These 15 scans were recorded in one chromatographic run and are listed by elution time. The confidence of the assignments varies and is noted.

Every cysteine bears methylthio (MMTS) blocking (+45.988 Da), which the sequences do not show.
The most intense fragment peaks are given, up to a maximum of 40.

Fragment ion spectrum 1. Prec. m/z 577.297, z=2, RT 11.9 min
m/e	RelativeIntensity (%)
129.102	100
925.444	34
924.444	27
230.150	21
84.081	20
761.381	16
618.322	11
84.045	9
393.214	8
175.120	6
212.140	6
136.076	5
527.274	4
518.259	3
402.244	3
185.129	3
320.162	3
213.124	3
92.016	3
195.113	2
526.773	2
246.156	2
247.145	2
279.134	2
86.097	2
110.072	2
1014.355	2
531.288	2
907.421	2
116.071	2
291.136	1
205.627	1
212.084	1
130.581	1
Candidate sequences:
1. TKYE(me)SEGVAR (0.90)
Matched intensity: 47%
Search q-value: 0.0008
Protein match: Myosin heavy chain, muscle-like (LOC103520899, A0A3Q0JGS7)
Explained peaks: y8 = 924.444 | b2 = 230.150 | imm K-NH3 = 84.081 | y7 = 761.381 | y6 = 618.322 | imm E-H2O = 84.045 | b3 = 393.214 | y1 = 175.120 | b2-H2O = 212.140 | imm Y = 136.076 | b4-H2O = 518.259 | y4 = 402.244 | b2-NH3 = 213.124 | y9^2 = 526.773 | y2 = 246.156 | y5 = 531.288 | y8-NH3 = 907.421

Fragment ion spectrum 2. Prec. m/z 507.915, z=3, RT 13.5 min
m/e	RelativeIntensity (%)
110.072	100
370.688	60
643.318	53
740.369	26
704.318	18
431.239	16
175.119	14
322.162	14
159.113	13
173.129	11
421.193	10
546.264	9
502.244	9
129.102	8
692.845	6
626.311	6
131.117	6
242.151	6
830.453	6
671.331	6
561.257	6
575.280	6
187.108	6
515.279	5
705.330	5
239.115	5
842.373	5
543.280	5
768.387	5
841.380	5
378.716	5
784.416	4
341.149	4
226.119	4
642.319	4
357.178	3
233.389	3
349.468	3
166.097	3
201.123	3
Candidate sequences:
1. HTVETLHEEQE(me)R (0.35)
2. HTVETLHEE(me)QER (0.35)
3. HTVETLHE(me)EQER (0.15)
Localization is not certain.
Protein match: Paramyosin, long form (LOC103508718, A0A3Q0IRX6)
Explained peaks (top candidate): imm H = 110.072 | y5 = 704.318 | y1 = 175.119 | y6^2 = 421.193 | precursor-NH3^3 = 502.244 | y11^2 = 692.845 | y4 = 575.280 | b2 = 239.115 | y6 = 841.380 | y10^2 = 642.319

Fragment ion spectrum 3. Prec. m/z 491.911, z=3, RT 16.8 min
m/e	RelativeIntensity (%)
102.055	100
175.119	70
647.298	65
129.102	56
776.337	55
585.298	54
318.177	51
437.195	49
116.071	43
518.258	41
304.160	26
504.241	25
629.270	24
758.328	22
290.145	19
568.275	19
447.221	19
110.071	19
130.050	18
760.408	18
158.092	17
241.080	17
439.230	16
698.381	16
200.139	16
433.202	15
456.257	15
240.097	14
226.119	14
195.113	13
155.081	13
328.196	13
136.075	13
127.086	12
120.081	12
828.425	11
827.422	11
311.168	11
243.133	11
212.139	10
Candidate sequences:
1. KAQQELEEAEE(me)R (0.45)
2. KAQQELEEAE(me)ER (0.30)
3. KAQQELEE(me)AEER (0.15)
Localization is not certain.
Protein match: Myosin heavy chain, muscle-like (LOC103512418, A0A3Q0IZQ4)
Explained peaks (top candidate): imm E = 102.055 | y1 = 175.119 | y5 = 647.298 | y6 = 776.337 | b5 = 585.298 | y2 = 318.177 | y4 = 518.258 | y6-H2O = 758.328 | b5-NH3 = 568.275 | y3 = 447.221 | y1-NH3 = 158.092 | b4-NH3 = 439.230 | b6 = 698.381 | b2 = 200.139 | b4 = 456.257 | b3 = 328.196 | b7 isotope = 828.425 | b7 = 827.422 | b3-NH3 = 311.168 | int EL = 243.133

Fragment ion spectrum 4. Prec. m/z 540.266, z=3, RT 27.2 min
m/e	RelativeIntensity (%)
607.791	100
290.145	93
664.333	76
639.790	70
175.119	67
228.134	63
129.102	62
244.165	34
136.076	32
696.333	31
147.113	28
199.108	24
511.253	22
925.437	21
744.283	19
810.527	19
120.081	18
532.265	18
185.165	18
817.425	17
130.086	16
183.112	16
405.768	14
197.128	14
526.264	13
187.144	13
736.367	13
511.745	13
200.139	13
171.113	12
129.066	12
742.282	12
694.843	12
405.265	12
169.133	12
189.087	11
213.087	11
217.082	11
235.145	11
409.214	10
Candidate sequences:
1. AGVLGQM(ox)EE(me)LRDDR (0.20)
2. AGVLGQM(ox)EELRD(me)DR (0.10)
3. AGVLGQM(ox)EELR(me)DDR (0.05)
Localization is not certain.
Explained peaks (top candidate): y10-CH4SO^2 = 607.791 | y2 = 290.145 | y11-CH4SO^2 = 664.333 | y10^2 = 639.790 | y1 = 175.119 | b3 = 228.134 | y11^2 = 696.333 | y6 = 817.425 | a3 = 200.139 | b2 = 129.066 | y6^2 = 409.214

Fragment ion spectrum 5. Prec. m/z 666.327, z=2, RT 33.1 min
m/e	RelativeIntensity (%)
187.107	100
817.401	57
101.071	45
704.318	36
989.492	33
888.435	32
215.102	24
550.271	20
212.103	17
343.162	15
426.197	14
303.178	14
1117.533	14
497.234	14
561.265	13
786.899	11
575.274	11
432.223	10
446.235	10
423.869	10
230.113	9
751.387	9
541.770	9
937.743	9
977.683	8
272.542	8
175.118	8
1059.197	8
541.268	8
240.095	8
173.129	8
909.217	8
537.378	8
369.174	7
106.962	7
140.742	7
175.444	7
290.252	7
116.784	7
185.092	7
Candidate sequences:
1. DVQTALEEE(me)QR (0.40)
2. DVQTALE(me)EEQR (0.35)
3. DVQTALEE(me)EQR (0.15)
Localization is not certain.
Protein match: Myosin heavy chain, muscle-like (LOC103512418, A0A3Q0IZQ4)
Explained peaks (top candidate): a2 = 187.107 | y6 = 817.401 | imm Q = 101.071 | y5 = 704.318 | y8 = 989.492 | y7 = 888.435 | b2 = 215.102 | y9-H2O^2 = 550.271 | int QT-H2O = 212.103 | b3 = 343.162 | b4-H2O = 426.197 | y2 = 303.178 | y9 = 1117.533 | b5-H2O = 497.234 | y4 = 575.274 | y3 = 446.235 | int QT = 230.113 | y1 = 175.118

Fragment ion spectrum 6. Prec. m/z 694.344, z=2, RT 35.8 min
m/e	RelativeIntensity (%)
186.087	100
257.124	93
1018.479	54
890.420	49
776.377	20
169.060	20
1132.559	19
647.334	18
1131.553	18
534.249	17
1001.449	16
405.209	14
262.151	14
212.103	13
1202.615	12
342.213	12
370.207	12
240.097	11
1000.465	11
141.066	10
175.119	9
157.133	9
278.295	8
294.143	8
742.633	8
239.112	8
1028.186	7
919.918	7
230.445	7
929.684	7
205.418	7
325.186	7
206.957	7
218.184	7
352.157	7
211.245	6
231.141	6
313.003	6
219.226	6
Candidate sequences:
1. ANALQNELEE(me)SR (0.85)
Matched intensity: 77%
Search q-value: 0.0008
Protein match: Myosin heavy chain, muscle-like (LOC103512418, A0A3Q0IZQ4)
Explained peaks: b2 = 186.087 | b3 = 257.124 | y8 = 1018.479 | y7 = 890.420 | y6 = 776.377 | b2-NH3 = 169.060 | y9 isotope = 1132.559 | y5 = 647.334 | y9 = 1131.553 | y4 = 534.249 | y8-NH3 = 1001.449 | y3 = 405.209 | y2 = 262.151 | a4 = 342.213 | b4 = 370.207 | b3-NH3 = 240.097 | y8-H2O = 1000.465 | y1 = 175.119 | b3-H2O = 239.112

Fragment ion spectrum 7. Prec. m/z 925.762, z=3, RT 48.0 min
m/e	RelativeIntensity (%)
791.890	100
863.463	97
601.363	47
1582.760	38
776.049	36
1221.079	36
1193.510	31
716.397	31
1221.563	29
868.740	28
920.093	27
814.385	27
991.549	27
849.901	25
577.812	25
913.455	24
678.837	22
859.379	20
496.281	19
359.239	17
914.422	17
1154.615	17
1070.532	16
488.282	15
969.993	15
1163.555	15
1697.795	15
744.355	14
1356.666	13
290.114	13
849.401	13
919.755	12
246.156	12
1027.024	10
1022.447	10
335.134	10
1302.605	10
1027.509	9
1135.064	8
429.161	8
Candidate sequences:
1. GNYN(deam)GESNIKDPESDYKFDLELAR (0.90)
Matched intensity: 85%
Protein match: LOW QUALITY PROTEIN: apolipophorins-like (LOC103505251, A0A3Q0IJI9)
Explained peaks: y13^2 = 791.890 | y7 = 863.463 | y5 = 601.363 | y13 = 1582.760 | y21^2 = 1221.079 | b11 = 1193.510 | y6 = 716.397 | y22^3 = 868.740 | precursor-NH3^3 = 920.093 | y21^3 = 814.385 | y8 = 991.549 | y14^2 isotope = 849.901 | y9^2 = 577.812 | y15^2 = 913.455 | y11^2 = 678.837 | y8^2 = 496.281 | y3 = 359.239 | y9 = 1154.615 | y18^2 = 1070.532 | y4 = 488.282 | y16^2 = 969.993 | y20^2 = 1163.555 | y14 = 1697.795 | y11 = 1356.666 | y14^2 = 849.401 | precursor-H2O^3 = 919.755 | y2 = 246.156 | y17^2 = 1027.024 | b3 = 335.134 | y22^2 = 1302.605 | y19^2 = 1135.064 | int DPES = 429.161

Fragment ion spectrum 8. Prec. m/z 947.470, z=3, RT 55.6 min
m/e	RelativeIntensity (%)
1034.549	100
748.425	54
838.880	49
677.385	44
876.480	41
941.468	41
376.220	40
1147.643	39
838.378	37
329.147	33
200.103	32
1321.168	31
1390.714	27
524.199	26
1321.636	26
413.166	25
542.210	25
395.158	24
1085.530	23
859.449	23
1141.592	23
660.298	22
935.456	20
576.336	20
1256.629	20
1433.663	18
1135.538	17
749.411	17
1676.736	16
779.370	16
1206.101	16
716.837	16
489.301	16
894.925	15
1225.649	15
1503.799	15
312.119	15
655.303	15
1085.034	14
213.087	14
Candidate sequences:
1. QAETELADAHE(me)QLNELSAQATSISAAK (0.60)
2. QAETELAD(me)AHEQLNELSAQATSISAAK (0.25)
Localization is not certain.
Protein match: Myosin heavy chain, muscle-like (LOC103512418, A0A3Q0IZQ4)
Explained peaks (top candidate): y11 = 1034.549 | y8 = 748.425 | b15-NH3^2 = 838.880 | y7 = 677.385 | y9 = 876.480 | precursor-H2O^3 = 941.468 | y4 = 376.220 | y12 = 1147.643 | b15-H2O^2 = 838.378 | b3 = 329.147 | b2 = 200.103 | y25^2 = 1321.168 | y14 = 1390.714 | b4-NH3 = 413.166 | b5-NH3 = 542.210 | y21^2 isotope = 1085.530 | y9-NH3 = 859.449 | y22^2 = 1141.592 | b12-H2O^2 = 660.298 | y6 = 576.336 | y24^2 = 1256.629 | b13-NH3 = 1433.663 | b15-NH3 = 1676.736 | y23^2 = 1206.101 | b13-H2O^2 = 716.837 | y5 = 489.301 | b16-H2O^2 = 894.925 | y15 = 1503.799 | b3-NH3 = 312.119 | b6-NH3 = 655.303 | y21^2 = 1085.034

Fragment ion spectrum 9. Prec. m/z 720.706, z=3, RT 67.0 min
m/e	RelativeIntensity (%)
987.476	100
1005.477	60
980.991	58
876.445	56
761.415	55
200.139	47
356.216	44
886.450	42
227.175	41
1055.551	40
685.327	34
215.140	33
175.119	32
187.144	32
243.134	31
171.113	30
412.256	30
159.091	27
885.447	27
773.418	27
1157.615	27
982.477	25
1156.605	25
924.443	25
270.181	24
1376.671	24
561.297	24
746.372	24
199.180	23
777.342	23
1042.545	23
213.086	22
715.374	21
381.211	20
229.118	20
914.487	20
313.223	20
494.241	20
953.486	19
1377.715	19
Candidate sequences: none found

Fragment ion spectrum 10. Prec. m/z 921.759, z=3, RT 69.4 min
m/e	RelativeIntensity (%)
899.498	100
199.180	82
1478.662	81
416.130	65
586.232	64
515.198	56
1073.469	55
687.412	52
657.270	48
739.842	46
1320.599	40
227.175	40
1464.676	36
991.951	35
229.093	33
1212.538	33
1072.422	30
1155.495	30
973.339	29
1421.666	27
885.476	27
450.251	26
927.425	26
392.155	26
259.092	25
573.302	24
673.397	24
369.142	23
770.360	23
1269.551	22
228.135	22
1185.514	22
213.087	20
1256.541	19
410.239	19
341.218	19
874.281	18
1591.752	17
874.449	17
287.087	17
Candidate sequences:
1. LLNNYYECLIGTGNCTPDGAE(me)LKR (0.25)
2. LLNNYYECLIGTGNCTPD(me)GAELKR (0.10)
Localization is not certain.
Explained peaks (top candidate): y8 = 899.498 | a2 = 199.180 | y14 = 1478.662 | y19^2 = 1073.469 | y6 = 687.412 | y14^2 = 739.842 | y12 = 1320.599 | b2 = 227.175 | y18^2 = 991.951 | int NN = 229.093 | b9-NH3 = 1155.495 | y13 = 1421.666 | y8^2 = 450.251 | y17^2 = 927.425 | int NNY = 392.155 | int LN = 228.135 | int PD = 213.087 | b3 = 341.218 | y15 = 1591.752

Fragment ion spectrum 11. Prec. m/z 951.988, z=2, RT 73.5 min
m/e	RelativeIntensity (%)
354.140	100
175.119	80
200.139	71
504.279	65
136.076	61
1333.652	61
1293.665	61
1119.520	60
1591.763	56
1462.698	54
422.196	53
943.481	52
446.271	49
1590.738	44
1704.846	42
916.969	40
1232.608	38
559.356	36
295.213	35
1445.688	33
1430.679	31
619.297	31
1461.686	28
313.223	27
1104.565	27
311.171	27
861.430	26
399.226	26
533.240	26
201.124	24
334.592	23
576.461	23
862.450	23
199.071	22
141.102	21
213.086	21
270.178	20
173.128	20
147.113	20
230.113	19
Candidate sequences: no peptide assigned

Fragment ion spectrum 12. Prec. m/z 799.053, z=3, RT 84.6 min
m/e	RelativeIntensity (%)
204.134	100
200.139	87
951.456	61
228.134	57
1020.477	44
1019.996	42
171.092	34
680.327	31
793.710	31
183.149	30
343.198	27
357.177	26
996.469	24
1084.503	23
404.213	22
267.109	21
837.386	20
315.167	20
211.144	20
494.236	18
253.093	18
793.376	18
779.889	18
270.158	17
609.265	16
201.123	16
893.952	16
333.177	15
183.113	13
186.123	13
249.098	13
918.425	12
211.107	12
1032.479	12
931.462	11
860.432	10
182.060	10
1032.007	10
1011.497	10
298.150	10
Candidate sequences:
1. NLEHDIDNIREQLEE(me)EAEGK (0.10)
2. NLEHDIDNIREQLEEE(me)AEGK (0.10)
3. NLEHDIDNIRE(me)QLEEEAEGK (0.05)
4. NLEHDIDNIREQLE(me)EEAEGK (0.05)
Localization is not certain.
Explained peaks (top candidate): y2 = 204.134 | a2 = 200.139 | y16^2 = 951.456 | b2 = 228.134 | y17^2 = 1019.996 | y17^3 = 680.327 | precursor-NH3^3 isotope = 793.710 | b3 = 357.177 | b16^2 = 996.469 | y18^2 = 1084.503 | y4 = 404.213 | int EH = 267.109 | b7 = 837.386 | y3-H2O = 315.167 | b4 = 494.236 | int HD = 253.093 | precursor-NH3^3 = 793.376 | y13^2 = 779.889 | b5 = 609.265 | y15^2 = 893.952 | y3 = 333.177 | y2-H2O = 186.123 | int EH-H2O = 249.098 | b2-NH3 = 211.107 | b14^2 = 860.432

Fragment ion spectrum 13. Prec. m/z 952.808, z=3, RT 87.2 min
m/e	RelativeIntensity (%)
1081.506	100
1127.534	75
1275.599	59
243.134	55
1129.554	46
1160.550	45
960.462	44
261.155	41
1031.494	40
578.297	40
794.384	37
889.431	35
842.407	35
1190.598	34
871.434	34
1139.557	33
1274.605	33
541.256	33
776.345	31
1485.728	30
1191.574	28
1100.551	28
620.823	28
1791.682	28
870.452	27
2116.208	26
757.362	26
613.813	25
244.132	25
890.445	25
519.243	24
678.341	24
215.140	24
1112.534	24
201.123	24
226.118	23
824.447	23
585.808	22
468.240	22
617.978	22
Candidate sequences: none found

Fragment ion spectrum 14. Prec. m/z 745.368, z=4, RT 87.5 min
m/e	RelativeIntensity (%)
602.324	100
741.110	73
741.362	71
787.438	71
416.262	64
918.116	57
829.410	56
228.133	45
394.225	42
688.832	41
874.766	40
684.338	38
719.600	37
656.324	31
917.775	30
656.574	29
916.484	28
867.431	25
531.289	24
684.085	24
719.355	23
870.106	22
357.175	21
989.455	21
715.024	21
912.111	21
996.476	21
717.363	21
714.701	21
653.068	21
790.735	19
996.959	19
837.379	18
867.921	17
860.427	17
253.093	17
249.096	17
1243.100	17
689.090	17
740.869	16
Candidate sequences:
1. NLEHDIDNIRE(me)QLEEEAEGKADLQR (0.25)
2. NLEHDIDNIREQLE(me)EEAEGKADLQR (0.25)
3. NLEHDIDNIREQLEE(me)EAEGKADLQR (0.15)
4. NLEHDIDNIREQLEEE(me)AEGKADLQR (0.15)
Localization is not certain.
Explained peaks (top candidate): y5 = 602.324 | precursor-NH3^4 = 741.110 | precursor-NH3^4 isotope = 741.362 | y7 = 787.438 | y3 = 416.262 | y23^3 isotope = 918.116 | b2 = 228.133 | y7^2 = 394.225 | y22^3 = 874.766 | y22^4 = 656.324 | y23^3 = 917.775 | y22^4 isotope = 656.574 | y8 = 916.484 | b14^2 = 867.431 | y4 = 531.289 | b3 = 357.175 | b16^2 = 996.476 | y18^3 = 714.701 | y20^3 = 790.735 | b7 = 837.379 | int HD = 253.093 | y21^2 = 1243.100 | precursor-H2O^4 = 740.869

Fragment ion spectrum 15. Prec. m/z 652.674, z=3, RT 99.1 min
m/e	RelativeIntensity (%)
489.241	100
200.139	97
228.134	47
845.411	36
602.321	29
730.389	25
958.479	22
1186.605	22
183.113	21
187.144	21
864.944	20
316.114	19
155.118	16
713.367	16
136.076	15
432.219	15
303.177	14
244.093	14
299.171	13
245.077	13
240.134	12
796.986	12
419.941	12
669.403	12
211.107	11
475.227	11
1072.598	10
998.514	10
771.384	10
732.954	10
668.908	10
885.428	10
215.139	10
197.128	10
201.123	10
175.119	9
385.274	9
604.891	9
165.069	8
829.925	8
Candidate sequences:
1. NLADEVKDLLDQIGE(me)GGR (0.45)
Explained peaks: y5 = 489.241 | a2 = 200.139 | b2 = 228.134 | y8 = 845.411 | y6 = 602.321 | y7 = 730.389 | y11 = 1186.605 | y16^2 = 864.944 | int ADE = 316.114 | y7-NH3 = 713.367 | y4 = 432.219 | int DQ = 244.093 | b3 = 299.171 | int DE = 245.077 | b2-NH3 = 211.107 | b9 = 998.514 | b8 = 885.428 | y1 = 175.119

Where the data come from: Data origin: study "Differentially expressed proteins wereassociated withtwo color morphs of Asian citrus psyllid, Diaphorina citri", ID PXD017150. Sample organism: Diaphorina citri. Digestion enzyme: trypsin. Spectrometer: Q Exactive.